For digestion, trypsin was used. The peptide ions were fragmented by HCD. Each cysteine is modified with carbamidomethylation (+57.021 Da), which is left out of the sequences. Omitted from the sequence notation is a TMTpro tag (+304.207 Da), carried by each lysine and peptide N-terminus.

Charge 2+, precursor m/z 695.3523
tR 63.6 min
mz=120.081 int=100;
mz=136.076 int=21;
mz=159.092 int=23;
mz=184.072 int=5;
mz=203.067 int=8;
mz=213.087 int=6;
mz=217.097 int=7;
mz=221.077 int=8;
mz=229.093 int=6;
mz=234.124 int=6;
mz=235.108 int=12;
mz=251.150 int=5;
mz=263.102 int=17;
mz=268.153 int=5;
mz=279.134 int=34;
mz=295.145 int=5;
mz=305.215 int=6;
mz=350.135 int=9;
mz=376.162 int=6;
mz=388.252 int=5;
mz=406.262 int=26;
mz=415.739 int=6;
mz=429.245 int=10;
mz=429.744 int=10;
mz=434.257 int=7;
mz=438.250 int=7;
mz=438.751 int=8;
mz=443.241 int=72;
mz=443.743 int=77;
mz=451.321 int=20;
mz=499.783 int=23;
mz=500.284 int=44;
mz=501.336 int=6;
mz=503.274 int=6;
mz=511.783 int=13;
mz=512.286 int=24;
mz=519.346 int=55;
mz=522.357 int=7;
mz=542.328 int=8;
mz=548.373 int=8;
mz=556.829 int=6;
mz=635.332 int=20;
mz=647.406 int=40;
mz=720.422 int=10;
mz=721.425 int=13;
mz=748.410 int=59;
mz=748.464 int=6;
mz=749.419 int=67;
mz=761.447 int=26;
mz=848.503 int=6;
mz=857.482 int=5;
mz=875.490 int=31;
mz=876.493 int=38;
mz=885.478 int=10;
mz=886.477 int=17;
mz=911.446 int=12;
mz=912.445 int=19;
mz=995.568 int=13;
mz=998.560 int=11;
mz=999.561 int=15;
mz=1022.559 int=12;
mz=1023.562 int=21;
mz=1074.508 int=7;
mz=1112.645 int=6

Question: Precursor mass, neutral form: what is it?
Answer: The value is 1388.690 Da, the product of (m/z − 1.00728) and 2.

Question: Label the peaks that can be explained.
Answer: y2 +DS at 221.08; b1 +T at 406.26; b2 +I at 519.35; b3 +Q at 647.41; b4 +N at 761.45; b5 +N at 875.49; b6 +F at 1022.56; y2-H2O at 203.07; y3-H2O at 350.14; b2-H2O at 501.34; b5-H2O at 857.48; NNF internal at 376.16; imm F at 120.08; tag ion at 305.22

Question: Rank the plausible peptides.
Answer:
- TIQNNFFDS | 99%

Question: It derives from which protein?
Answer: Synaptojanin-1 (Synj1, Q8CHC4), residues 462 to 470.